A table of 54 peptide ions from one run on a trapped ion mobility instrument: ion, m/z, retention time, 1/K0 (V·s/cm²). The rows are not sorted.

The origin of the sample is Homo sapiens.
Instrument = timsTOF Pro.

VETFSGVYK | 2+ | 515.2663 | 38.0 min | 0.859
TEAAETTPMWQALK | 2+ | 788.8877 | 59.4 min | 1.028
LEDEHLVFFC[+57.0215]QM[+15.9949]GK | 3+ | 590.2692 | 57.1 min | 0.795
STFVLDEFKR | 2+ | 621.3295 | 52.6 min | 0.968
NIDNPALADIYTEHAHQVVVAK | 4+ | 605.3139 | 57.4 min | 0.906
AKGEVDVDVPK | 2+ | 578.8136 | 28.4 min | 0.928
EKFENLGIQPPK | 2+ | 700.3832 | 44.4 min | 0.998
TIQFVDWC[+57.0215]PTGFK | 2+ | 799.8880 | 78.9 min | 1.034
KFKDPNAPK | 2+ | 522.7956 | 0.2 min | 0.844
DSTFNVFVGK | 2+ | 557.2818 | 59.9 min | 0.903
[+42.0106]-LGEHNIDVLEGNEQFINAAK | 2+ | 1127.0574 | 72.0 min | 1.284
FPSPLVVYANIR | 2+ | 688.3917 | 78.7 min | 0.997
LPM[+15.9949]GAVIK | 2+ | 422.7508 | 32.4 min | 0.781
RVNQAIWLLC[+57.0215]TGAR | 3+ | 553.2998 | 59.7 min | 0.836
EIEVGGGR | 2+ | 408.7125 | 19.1 min | 0.762
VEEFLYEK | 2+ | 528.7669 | 43.2 min | 0.890
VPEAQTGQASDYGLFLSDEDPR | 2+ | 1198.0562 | 67.4 min | 1.267
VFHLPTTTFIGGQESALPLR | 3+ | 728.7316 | 81.0 min | 0.992
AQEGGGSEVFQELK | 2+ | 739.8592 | 47.8 min | 1.006
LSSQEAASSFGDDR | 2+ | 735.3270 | 34.3 min | 0.996
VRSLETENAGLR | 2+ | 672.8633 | 29.1 min | 0.969
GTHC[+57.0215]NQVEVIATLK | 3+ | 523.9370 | 41.4 min | 0.822
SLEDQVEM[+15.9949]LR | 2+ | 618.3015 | 51.0 min | 0.924
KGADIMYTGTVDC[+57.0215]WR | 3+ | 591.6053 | 52.9 min | 0.865
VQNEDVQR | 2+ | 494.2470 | 4.9 min | 0.835
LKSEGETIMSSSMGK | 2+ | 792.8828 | 34.1 min | 1.033
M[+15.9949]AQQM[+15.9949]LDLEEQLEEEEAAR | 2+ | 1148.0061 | 63.0 min | 1.236
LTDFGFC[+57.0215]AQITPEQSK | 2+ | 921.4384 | 66.0 min | 1.111
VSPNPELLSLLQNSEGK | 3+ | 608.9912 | 77.9 min | 0.922
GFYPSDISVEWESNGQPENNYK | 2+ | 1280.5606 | 62.9 min | 1.298
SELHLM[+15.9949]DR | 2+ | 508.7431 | 20.9 min | 0.860
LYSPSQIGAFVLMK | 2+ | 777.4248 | 84.6 min | 1.040
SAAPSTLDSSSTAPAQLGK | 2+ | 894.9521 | 41.3 min | 1.108
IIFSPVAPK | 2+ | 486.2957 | 51.8 min | 0.824
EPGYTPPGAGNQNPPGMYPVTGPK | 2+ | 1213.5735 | 54.8 min | 1.257
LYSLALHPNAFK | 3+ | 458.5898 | 54.5 min | 0.821
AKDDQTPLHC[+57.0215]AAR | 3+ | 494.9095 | 16.0 min | 0.809
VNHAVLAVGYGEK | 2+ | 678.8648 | 34.2 min | 0.980
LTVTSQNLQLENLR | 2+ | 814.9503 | 60.1 min | 1.051
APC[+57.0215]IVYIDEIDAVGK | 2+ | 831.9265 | 74.8 min | 1.090
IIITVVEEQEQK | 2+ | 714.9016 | 52.4 min | 1.026
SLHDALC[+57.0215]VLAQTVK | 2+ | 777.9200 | 72.4 min | 1.110
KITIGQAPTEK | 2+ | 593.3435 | 25.5 min | 0.930
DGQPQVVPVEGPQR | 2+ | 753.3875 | 42.2 min | 0.993
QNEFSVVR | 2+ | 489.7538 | 34.2 min | 0.841
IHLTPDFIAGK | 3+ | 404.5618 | 54.2 min | 0.759
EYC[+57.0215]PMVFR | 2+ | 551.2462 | 49.0 min | 0.896
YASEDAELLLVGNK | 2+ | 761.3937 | 61.8 min | 1.026
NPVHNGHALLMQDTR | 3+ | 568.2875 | 27.9 min | 0.826
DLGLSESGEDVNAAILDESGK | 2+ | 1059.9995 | 71.4 min | 1.185
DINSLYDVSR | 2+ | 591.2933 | 51.3 min | 0.905
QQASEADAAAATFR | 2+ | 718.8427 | 36.1 min | 0.986
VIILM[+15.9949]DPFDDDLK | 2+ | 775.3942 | 82.2 min | 1.066
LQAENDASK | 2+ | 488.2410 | 0.6 min | 0.819